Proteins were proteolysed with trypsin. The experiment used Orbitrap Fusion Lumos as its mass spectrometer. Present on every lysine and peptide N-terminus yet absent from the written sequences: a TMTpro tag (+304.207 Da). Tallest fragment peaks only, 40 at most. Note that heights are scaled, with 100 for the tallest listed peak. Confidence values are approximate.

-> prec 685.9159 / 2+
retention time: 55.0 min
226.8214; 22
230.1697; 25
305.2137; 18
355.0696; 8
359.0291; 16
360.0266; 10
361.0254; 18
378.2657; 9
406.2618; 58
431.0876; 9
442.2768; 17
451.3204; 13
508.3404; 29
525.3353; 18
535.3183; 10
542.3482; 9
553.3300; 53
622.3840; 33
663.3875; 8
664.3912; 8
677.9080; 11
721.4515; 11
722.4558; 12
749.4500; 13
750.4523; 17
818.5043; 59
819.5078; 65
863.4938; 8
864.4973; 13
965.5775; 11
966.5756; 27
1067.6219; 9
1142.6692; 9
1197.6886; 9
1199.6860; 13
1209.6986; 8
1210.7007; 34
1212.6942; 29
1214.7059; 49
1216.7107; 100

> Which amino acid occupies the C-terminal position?
K, that is, lysine.

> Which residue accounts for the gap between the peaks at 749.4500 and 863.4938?
The residue matching the gap of 114.0438 is asparagine (N), residue mass 114.0429.

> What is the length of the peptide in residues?
Its length is 7 residues.

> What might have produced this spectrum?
{"TFPVNGK": "99%"}

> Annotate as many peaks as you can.
305.21 cleaved tag, 378.27 a1, 406.26 b1, 451.32 y1, 508.34 y2, 525.34 a2, 535.32 b2-H2O, 553.33 b2, 622.38 y3, 721.45 y4, 749.45 b4, 818.50 y5, 863.49 b5, 965.58 y6

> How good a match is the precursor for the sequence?
Theoretical m/z 685.9180; mass error -3.1 ppm.

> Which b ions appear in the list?
b1, b2, b4 and b5.

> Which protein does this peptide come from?
Xaa-Pro aminopeptidase (AZI86_07595, A0A150WRR0), residues 275 to 281.

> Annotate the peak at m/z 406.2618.
The ion b1 gives the peak at m/z 406.2618; it corresponds to the first residue (T), charge 1+.